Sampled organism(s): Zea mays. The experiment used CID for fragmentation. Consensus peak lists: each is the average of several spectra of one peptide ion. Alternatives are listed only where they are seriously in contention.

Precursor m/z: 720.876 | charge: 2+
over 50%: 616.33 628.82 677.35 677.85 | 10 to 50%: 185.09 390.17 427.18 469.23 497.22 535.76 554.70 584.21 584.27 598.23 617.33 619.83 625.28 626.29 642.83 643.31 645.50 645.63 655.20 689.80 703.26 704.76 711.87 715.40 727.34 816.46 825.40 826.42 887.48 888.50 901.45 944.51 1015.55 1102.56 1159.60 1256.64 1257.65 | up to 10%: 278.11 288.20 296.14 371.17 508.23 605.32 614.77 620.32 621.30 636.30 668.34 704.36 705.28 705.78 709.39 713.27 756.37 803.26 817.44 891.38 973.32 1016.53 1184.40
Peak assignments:
mz,ion
616.33,y6
715.40,y7
816.46,y8
887.48,y9
944.51,y10
1015.55,y11
1102.56,y12
1159.60,y13
1256.64,y14
628.82,y14++
677.35,y15++
185.09,b2
497.22,b6
625.28,b8
825.40,b10
619.83,y14-H2O++
620.32,y14-NH3++
668.34,y15-H2O++
469.23,a6
711.87,parent-H2O++
617.33,y6 isotope
677.85,y15++ isotope
888.50,y9 isotope
1257.65,y14 isotope
Sequence: SPPGSAGATVPSGVTR
Certainty: secure, 99%
Not ruled out: nothing close
Calculated monoisotopic mass: 1439.7369 Da
Intensity explained: 62%
Stretches of unproven order: P11-R16